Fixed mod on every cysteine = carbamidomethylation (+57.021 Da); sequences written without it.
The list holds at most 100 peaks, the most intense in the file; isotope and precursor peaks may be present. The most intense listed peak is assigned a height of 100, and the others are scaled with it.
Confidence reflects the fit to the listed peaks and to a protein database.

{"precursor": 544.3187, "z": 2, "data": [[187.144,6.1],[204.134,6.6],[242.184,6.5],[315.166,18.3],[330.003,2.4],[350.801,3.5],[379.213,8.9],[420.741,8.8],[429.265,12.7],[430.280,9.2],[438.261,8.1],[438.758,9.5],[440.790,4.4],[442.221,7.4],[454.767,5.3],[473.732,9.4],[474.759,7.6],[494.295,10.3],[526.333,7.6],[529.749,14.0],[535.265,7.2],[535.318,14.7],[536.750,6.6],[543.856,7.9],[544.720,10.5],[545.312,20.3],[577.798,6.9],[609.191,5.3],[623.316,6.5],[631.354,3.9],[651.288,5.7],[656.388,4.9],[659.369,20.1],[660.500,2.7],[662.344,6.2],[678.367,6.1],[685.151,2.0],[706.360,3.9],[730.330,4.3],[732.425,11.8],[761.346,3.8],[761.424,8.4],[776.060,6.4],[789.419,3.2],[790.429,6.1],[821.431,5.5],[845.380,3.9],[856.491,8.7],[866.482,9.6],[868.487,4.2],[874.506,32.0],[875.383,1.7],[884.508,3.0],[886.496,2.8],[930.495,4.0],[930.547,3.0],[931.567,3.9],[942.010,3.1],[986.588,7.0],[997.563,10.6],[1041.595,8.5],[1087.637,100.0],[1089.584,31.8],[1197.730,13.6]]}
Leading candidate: TLK(+86.04)NIVEGK, 0.85
PTMs: hydroxyisobutyrylation on K3 | Chemical formula: C48H86N12O16 | Monoisotopic mass: 1086.6285 Da | Precursor mass error: -5.2 ppm | Share of listed intensity explained: 33% | Source protein: Uridine-cytidine kinase 1 (Uck1, P52623) | Taxon: Mus musculus | Precursor neutral mass: 1086.623 Da
Interpreted peaks:
| m/z | ion |
|---|---|
| 187.144 | a2 |
| 204.134 | y2 |
| 315.166 | y3-H2O |
| 429.265 | b3 |
| 535.318 | p-H2O(2+) |
| 656.388 | b5 |
| 659.369 | y6 |
| 866.482 | b7-H2O |
| 884.508 | b7 |
| 986.588 | y8 |
| 1087.637 | p |

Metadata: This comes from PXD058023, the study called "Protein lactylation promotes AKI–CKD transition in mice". Organism of origin: Mus musculus. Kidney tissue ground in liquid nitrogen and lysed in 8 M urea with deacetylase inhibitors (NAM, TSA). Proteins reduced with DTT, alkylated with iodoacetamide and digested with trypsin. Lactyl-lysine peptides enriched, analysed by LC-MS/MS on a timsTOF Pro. Conditions of this sample: material: kidney. The sample was digested using trypsin. The experiment used timsTOF Pro as its mass spectrometer. Charge deconvolution was applied to those fragments whose charge was readable.